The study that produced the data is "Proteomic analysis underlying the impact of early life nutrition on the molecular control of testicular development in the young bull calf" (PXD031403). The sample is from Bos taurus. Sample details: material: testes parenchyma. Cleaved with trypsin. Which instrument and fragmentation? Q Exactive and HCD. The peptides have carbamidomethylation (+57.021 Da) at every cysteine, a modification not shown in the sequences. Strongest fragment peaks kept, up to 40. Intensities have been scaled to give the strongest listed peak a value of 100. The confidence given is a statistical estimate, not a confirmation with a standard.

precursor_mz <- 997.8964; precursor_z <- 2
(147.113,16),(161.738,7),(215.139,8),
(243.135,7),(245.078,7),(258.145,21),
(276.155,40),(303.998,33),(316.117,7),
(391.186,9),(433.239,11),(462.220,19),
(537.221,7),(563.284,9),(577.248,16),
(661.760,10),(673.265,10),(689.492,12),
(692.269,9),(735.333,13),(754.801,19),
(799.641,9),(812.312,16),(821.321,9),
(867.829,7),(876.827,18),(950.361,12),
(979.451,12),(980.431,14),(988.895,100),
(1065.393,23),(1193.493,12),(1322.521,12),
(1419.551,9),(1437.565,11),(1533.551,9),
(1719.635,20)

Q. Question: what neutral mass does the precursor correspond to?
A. 1993.778 Da, from (m/z − 1.00728) × 2.

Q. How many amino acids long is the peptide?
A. It has 17 residues.

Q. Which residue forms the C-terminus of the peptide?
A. K (lysine).

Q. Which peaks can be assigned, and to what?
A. 147.113 [y_1 +K] | 276.155 [y_2 +E] | 391.186 [y_3 +D] | 462.220 [y_4 +A] | 577.248 [y_5 +D] | 692.269 [y_6 +D] | 821.321 [y_7 +E] | 950.361 [y_8 +E] | 1065.393 [y_9 +D] | 1193.493 [y_10 +K] | 1322.521 [y_11 +E] | 661.760 [y_11++] | 1437.565 [y_12 +D] | 754.801 [y_13++ +A] | 812.312 [y_14++ +D] | 876.827 [y_15++ +E] | 243.135 [b_2 +EL] | 673.265 [b_6] | 1533.551 [b_13] | 1719.635 [b_15 +AD] | 258.145 [y_2-H2O] | 1419.551 [y_12-H2O] | 867.829 [y_15-H2O++] | 215.139 [a_2] | 988.895 [parent-H2O++] | 245.078 [ED internal] | 316.117 [EDA internal]

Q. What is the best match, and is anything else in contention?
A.
* ELEDADEKDEEDDADEK	99%

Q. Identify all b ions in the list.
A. b2, b6, b13 and b15.